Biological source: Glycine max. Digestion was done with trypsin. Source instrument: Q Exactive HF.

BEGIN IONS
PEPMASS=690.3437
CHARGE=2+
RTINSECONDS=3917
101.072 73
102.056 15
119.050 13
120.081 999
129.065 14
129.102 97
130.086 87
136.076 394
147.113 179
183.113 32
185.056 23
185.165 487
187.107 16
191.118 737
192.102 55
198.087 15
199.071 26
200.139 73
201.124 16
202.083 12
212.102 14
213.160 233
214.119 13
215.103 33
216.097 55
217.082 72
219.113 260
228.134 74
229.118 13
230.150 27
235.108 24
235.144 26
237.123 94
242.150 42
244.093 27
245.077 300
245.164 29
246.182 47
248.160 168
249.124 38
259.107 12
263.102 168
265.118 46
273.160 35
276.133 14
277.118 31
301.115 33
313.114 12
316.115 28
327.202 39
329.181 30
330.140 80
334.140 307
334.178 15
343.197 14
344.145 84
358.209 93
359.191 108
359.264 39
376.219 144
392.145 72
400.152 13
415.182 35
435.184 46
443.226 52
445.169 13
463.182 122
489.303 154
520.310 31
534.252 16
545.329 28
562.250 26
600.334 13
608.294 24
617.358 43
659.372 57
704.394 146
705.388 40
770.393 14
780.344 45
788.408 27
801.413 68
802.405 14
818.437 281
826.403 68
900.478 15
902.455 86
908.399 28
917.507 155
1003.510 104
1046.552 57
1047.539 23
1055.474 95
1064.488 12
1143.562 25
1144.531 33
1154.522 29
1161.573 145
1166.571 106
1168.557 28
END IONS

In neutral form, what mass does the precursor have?
1378.673 Da, found by subtracting 1.00728 from the m/z and multiplying the difference by 2.

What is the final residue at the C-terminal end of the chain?
That is lysine (K).

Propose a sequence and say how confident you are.
AFDEVNSQLQTK
How sure: very strong
Could also be: -

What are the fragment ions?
[(120.081, "immonium F"), (191.118, "a2+"), (334.140, "b3+"), (245.077, "int DE"), (818.437, "y7+"), (219.113, "b2+"), (147.113, "y1+"), (248.160, "y2+"), (263.102, "int FD"), (917.507, "y8+"), (489.303, "y4+"), (704.394, "y6+"), (1161.573, "y10+"), (376.219, "y3+"), (463.182, "b4+"), (359.191, "y3-NH3+"), (129.102, "y1-H2O+"), (358.209, "y3-H2O+"), (130.086, "y1-NH3+"), (344.145, "int DEV"), (330.140, "int NSQ"), (101.072, "immonium Q"), (392.145, "int FDE"), (217.082, "int DE-CO"), (801.413, "y7-NH3+"), (1046.552, "y9+"), (216.097, "int SQ"), (443.226, "int NSQL"), (435.184, "a4+"), (617.358, "y5+"), (242.150, "int QL"), (329.181, "int SQL"), (230.150, "y2-H2O+"), (562.250, "b5+"), (1143.562, "y10-H2O+"), (235.108, "int FD-CO"), (201.124, "int EV-CO"), (534.252, "a5+"), (900.478, "y8-NH3+"), (102.056, "immonium E"), (198.087, "int SQ-H2O"), (343.197, "int LQT"), (229.118, "int EV"), (445.169, "b4-H2O+"), (214.119, "int VN"), (600.334, "y5-NH3+"), (202.083, "int NS")]
Likely also present: LVYTNENGEIVK, 2+, precursor 689.86. Ions: b2+ 213.160, y2+ 246.182, y3+ 359.264, y5+ 545.329, y6+ 659.372, y8+ 902.455, y9+ 1003.510, y10+ 1166.571